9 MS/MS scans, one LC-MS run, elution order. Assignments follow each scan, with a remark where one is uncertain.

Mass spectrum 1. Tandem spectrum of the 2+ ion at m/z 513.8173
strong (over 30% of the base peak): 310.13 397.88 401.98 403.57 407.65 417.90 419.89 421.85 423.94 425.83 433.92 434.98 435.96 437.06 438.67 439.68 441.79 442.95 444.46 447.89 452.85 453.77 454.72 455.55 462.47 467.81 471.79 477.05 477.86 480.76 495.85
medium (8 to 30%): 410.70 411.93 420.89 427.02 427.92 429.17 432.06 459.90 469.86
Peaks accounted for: none
Candidates: no reliable match

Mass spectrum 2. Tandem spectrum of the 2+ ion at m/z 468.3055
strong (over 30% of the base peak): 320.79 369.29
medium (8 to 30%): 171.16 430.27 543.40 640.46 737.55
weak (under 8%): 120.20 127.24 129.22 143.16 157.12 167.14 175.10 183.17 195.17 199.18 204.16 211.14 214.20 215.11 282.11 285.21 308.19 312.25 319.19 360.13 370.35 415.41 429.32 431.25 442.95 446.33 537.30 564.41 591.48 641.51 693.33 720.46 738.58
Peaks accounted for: 171.16 [a(2)], 175.10 [y(1)], 199.18 [b(2)], 320.79 [y(6) 2+], 369.29 [y(7) 2+], 430.27 [y(4)], 543.40 [y(5)], 640.46 [y(6)], 641.51 [y(6) 13C], 737.55 [y(7)], 738.58 [y(7) 13C]
Candidates: {"VVPPIAAIR": "fairly high"}
Chemical formula: C44H78N12O10 | Calculated mass: 934.5964 Da | Backbone bonds with an ion: 5 of 8

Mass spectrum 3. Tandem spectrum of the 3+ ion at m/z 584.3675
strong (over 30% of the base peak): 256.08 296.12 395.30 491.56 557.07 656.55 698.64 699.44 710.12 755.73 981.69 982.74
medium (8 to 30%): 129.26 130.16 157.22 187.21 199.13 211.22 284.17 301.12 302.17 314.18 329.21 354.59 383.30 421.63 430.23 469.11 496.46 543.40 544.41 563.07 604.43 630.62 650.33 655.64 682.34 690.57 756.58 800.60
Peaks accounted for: none
Candidates: unassigned

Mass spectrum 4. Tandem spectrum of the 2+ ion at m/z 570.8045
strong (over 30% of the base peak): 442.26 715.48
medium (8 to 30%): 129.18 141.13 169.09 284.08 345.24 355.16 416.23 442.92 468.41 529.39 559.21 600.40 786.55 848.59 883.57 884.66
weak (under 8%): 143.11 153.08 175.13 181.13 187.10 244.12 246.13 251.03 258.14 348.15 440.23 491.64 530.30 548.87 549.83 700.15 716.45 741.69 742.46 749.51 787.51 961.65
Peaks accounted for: none
Candidates: unassigned

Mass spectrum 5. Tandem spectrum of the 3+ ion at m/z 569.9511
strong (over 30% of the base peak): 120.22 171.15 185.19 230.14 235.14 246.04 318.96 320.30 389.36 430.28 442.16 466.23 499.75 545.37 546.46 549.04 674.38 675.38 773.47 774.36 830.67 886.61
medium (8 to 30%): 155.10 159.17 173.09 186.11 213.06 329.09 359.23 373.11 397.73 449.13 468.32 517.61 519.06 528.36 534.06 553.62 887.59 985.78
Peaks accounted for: none
Candidates: not identified

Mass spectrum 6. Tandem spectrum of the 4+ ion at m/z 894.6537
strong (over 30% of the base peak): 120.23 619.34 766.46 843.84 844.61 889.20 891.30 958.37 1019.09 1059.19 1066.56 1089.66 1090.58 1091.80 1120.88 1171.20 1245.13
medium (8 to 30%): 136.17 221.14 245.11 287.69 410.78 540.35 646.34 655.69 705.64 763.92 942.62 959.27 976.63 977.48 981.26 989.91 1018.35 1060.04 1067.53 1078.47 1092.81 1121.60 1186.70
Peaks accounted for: 120.23 [immonium F], 136.17 [immonium Y], 540.35 [y(4)], 766.46 [y(6)], 976.63 [b(8)], 989.91 [y(16) 2+], 1018.35 [y(17) 2+], 1066.56 [y(9)], 1067.53 [y(9) 13C], 1089.66 [b(9)]
Candidates: {"MRDDELESLFTGFGYEPFFVEGDQPEPMHR": "fairly high"}
Chemical formula: C160H227N39O51S2 | Calculated mass: 3574.5810 Da | Backbone bonds with an ion: 7 of 29

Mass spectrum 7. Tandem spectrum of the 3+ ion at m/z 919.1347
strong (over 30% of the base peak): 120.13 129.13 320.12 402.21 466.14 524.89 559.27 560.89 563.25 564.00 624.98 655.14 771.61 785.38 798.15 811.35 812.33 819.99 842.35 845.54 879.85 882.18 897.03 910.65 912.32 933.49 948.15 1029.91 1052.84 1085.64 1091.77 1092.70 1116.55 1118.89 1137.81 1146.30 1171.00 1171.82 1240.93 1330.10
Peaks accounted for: none
Candidates: not identified

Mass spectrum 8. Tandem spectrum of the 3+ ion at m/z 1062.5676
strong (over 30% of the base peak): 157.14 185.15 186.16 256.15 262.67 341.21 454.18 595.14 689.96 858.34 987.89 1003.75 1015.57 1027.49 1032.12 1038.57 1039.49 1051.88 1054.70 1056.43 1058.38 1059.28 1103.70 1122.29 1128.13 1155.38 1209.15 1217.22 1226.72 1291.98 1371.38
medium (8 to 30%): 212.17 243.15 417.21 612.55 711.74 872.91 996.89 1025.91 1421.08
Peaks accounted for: none
Candidates: not identified

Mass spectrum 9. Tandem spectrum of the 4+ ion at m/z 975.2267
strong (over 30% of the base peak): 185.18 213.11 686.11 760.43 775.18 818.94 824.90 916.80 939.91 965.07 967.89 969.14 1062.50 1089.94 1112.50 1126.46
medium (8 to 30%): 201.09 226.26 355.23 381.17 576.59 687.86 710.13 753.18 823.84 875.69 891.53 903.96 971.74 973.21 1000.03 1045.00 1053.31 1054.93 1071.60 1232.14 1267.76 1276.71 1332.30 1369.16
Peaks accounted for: 185.18 [a(2)], 213.11 [b(2)], 381.17 [y(3)], 760.43 [b(7)-H2O], 824.90 [b(16) 2+], 891.53 [b(8)], 973.21 [y(7)], 1053.31 [y(8)-NH3], 1054.93 [y(18) 2+], 1089.94 [y(19) 2+]
Candidates: {"LVEAYMALGLTGEAQTAAAVLGHNFPDSPWYQDAYK": "fairly high"}
Chemical formula: C178H261N43O54S | Calculated mass: 3896.8720 Da | Backbone bonds with an ion: 7 of 35

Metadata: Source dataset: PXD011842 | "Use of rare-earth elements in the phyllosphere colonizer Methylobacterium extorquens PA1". Sample from Methylorubrum extorquens PA1. Recorded for this sample: strain: PA1; material: bacterial cells. For digestion, trypsin was used. The instrument in this experiment was Orbitrap Fusion; ions were fragmented by HCD. Low-resolution MS/MS; allow 0.5 m/z on fragment masses.